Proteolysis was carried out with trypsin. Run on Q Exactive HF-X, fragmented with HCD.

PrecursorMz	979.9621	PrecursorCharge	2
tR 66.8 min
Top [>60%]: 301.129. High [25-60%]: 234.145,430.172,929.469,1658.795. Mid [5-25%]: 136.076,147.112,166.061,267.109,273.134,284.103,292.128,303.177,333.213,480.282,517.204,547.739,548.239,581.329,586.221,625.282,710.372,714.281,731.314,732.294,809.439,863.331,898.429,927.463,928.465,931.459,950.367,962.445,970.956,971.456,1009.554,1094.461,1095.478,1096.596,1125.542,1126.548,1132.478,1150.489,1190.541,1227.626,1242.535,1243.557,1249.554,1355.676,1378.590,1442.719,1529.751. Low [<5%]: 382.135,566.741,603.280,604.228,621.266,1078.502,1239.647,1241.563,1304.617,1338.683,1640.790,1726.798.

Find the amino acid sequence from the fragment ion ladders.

The precursor ion (m/z 979.9621, charge 2+) has a neutral mass of 1957.910 Da.

y series | from C-terminus | start H2O + H+ (19.018):
y1 147.112: +128.094 = K
y2 234.145: +87.033 = S
y3 333.213: +99.068 = V
y4 480.282: +147.069 = F
y5 581.329: +101.047 = T
y6 710.372: +129.043 = E
y7 809.439: +99.067 = V
y9 1009.554: +200.115 = a mass that would fit L/I + S, or T + V
y10 1096.596: +87.042 = S
y11 1227.626: +131.030 = M
y12 1355.676: +128.050 = Q
y13 1442.719: +87.043 = S
y14 1529.751: +87.032 = S
y15 1658.795: +129.044 = E
Step from the last y ion to MH+: 300.12 = a mass that would fit H + Y, or N + W

b series, N-terminal residue first, counted from a proton (1.007):
b2 301.129: +300.122 = a mass that would fit H + Y, or N + W
b3 430.172: +129.043 = E
b4 517.204: +87.032 = S
b6 732.294: +215.090 = a mass that would fit N + T, or Q + S
b7 863.331: +131.037 = M
b8 950.367: +87.036 = S
b10 1150.489: +200.122 = a mass that would fit L/I + S, or T + V
b11 1249.554: +99.065 = V
b12 1378.590: +129.036 = E

These steps get as far as [gap 300.122]ESSQMS[gap 200.122]VETFVSK, leaving the gaps open.

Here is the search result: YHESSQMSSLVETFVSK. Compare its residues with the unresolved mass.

The gap of 300.122 is YH, calculated 300.122.
The gap of 200.122 is SL, calculated 200.116.
Whole peptide: calculated 1957.909 Da, measured 1957.910.

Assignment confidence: 99%
Fragment matches:
301.129,b2
430.172,b3
1658.795,y15
234.145,y2
1529.751,y14
710.372,y6
898.429,y16²⁺
581.329,y5
273.134,a2
1096.596,y10
333.213,y3
1249.554,b11
480.282,y4
1227.626,y11
971.456,prec-NH3²⁺
732.294,b6
809.439,y7
863.331,b7
136.076,immonium Y
517.204,b4
1442.719,y13
1150.489,b10
970.956,prec-H2O²⁺
1009.554,y9
1378.590,b12
1355.676,y12
147.112,y1
267.109,HE internal
714.281,b6-H2O
1132.478,b10-H2O
625.282,b11²⁺
950.367,b8
731.314,b13-H2O²⁺
586.221,b5-H2O
1640.790,y15-H2O
566.741,b10-H2O²⁺